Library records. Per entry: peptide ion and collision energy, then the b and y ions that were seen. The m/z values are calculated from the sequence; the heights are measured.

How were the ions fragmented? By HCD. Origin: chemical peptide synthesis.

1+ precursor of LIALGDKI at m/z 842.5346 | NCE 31
227.175 28 b2
260.197 19 y2
298.213 49 b3
375.224 8 y3
411.297 5 b4
432.245 28 y4
545.329 28 y5
583.345 8 b6
616.366 33 y6
711.440 14 b7
729.451 100 y7

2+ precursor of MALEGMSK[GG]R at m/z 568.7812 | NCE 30
175.119 7 y1
203.085 49 b2
316.169 21 b3
411.200 3 y6++
417.257 2 y2
445.212 5 b4
467.742 14 y7++
503.261 6 y8++
504.289 16 y3
635.329 14 y4
692.351 100 y5
821.393 76 y6
934.477 39 y7
1005.515 18 y8

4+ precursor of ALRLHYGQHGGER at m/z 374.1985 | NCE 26
175.119 11 y1
181.095 2 y3++
185.128 2 b2
209.606 2 y4++
278.135 27 y5++
296.190 21 b5++
301.807 2 y8+++
304.162 4 y2
341.230 12 b3
342.165 2 y6++
347.493 7 y9+++
359.530 9 b9+++
361.183 21 y3
370.675 33 y7++
377.722 6 b6++
378.537 4 b10+++
385.188 1 y10+++
397.544 2 b11+++
406.232 11 b7++
418.204 100 y4
437.222 20 y11+++
452.207 54 y8++
454.314 6 b4
470.262 25 b8++
474.916 41 y12+++
520.736 5 y9++
555.263 23 y5
577.279 2 y10++
591.373 26 b5
683.322 2 y6
740.343 6 y7
754.436 1 b6
811.457 5 b7
903.407 2 y8
939.516 2 b8

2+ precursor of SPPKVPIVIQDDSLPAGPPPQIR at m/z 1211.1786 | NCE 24
410.240 17 b4
509.308 100 b5
932.531 33 y9
1119.136 33 y21++
1913.049 50 y18

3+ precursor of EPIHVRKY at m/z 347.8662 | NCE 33
182.081 8 y1
283.176 6 y4++
310.176 3 y2
351.706 100 y5++
366.711 3 b6++
408.248 15 y6++
430.759 9 b7++
456.774 2 y7++
466.277 16 y3
565.346 56 y4
702.405 22 y5
815.489 3 y6

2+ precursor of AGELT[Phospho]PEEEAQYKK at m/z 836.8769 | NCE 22
129.066 2 b2
147.113 5 y1
258.108 6 b3
275.208 8 y2
371.193 7 b4
438.271 11 y3
552.207 8 b5
561.277 5 y9++
637.367 8 y5
651.784 16 y10++
708.326 21 y11++
763.824 8 b13++
766.409 11 y6
772.848 10 y12++
778.302 4 b7
801.358 5 y13++
895.452 8 y7
907.344 3 b8
1121.547 100 y9
1235.483 6 b11
1302.561 5 y10
1398.546 3 b12